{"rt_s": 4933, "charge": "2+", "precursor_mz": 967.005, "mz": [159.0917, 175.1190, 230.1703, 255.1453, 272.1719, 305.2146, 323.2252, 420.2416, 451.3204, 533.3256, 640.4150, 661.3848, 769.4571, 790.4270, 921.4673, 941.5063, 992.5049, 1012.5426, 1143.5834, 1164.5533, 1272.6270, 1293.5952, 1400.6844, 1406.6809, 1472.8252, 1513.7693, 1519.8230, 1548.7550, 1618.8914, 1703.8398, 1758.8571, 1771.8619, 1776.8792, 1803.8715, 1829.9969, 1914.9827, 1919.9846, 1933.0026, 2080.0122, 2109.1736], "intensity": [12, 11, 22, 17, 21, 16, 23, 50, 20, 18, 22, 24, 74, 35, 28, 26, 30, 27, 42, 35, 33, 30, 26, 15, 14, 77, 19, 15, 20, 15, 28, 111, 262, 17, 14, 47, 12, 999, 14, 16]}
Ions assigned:
175.1190 y1 +R
272.1719 y2 +P
640.4150 y6
769.4571 y7 +E
941.5063 y9 +GD
1012.5426 y10 +A
1143.5834 y11 +M
1272.6270 y12 +E
1400.6844 y13 +Q
1513.7693 y14 +L
420.2416 b1 +(+304.21)-D
533.3256 b2 +L
661.3848 b3 +Q
790.4270 b4 +E
921.4673 b5 +M
992.5049 b6 +A
1164.5533 b8 +GD
1293.5952 b9 +E
1406.6809 b10 +I
1548.7550 b12 +AA
255.1453 y2-NH3
1933.0026 precursor
305.2146 whole tag
Ranking:
#1 (+304.21)-DLQEMAGDEIAALPR [confident, 99%]
Modifications: a TMTpro tag on the N-terminus; Monoisotopic mass: 1931.9947 Da; Precursor neutral mass: 1931.995 Da

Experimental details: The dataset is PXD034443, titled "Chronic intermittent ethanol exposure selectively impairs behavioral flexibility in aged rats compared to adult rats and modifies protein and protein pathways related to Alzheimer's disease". The analysed material came from Rattus norvegicus. Proteins were cut into peptides with trypsin. Run on Q Exactive HF.